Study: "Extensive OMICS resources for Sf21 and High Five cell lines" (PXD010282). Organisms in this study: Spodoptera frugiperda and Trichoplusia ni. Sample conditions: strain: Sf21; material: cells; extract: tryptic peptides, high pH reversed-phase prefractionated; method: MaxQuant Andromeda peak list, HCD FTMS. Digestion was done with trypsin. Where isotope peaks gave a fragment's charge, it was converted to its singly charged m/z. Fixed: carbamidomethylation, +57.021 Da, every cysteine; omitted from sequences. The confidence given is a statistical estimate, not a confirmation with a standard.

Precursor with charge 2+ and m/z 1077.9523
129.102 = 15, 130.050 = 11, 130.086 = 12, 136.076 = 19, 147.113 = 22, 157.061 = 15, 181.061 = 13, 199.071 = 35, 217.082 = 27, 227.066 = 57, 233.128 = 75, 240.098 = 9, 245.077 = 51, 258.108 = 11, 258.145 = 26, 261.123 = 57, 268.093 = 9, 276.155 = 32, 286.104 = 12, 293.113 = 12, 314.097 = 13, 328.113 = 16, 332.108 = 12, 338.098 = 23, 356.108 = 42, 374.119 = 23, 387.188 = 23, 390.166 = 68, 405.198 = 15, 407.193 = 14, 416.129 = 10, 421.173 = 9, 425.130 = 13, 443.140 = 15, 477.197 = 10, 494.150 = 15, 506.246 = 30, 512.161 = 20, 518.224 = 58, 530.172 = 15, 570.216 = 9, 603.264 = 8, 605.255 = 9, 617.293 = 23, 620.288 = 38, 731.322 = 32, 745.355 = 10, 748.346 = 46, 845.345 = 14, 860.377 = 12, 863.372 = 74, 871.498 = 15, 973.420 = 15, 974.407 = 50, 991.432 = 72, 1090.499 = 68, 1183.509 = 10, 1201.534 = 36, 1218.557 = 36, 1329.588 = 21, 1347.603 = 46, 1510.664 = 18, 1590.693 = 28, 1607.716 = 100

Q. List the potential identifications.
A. EDESSPYEQVQDQNTEEK
Reliability: secure, 99%

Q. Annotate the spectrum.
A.
mz,ion
1607.716,y13
233.128,int(PY-28)
863.372,y7
991.432,y8
390.166,int(PYE)
1090.499,y9
518.224,int(PYEQ)
227.066,b2-18
261.123,int(PY)
245.077,b2
974.407,y8-17
748.346,y6
1347.603,y11
356.108,b3-18
620.288,y5
1201.534,y10-17
1218.557,y10
731.322,y6-17
276.155,y2
506.246,y4
1590.693,y13-17
217.082,a2
258.145,y2-18
387.188,y3-18
617.293,int(PYEQV)
374.119,b3
147.113,y1
1329.588,y11-18
136.076,imm Y
1510.664,y12
405.198,y3
443.140,b4-18
973.420,y8-18
129.102,y1-18
530.172,b5-18
314.097,int(DES-18)
130.086,y1-17
332.108,int(DES)
293.113,int(YE)
258.108,int(EQ)
745.355,int(PYEQVQ)
477.197,int(SPYE)
240.098,int(EQ-18)
421.173,int(YEQ)
603.264,y5-17

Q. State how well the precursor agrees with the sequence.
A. Calculated m/z: 1077.9509; error: +1.3 ppm.

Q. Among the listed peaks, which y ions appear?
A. y1, y2, y3, y4, y5, y6, y7, y8, y9, y10, y11, y12 and y13.

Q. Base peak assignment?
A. The identity of the m/z 1607.716 peak is y13: the last 13 residues (PYEQVQDQNTEEK), charge 1+.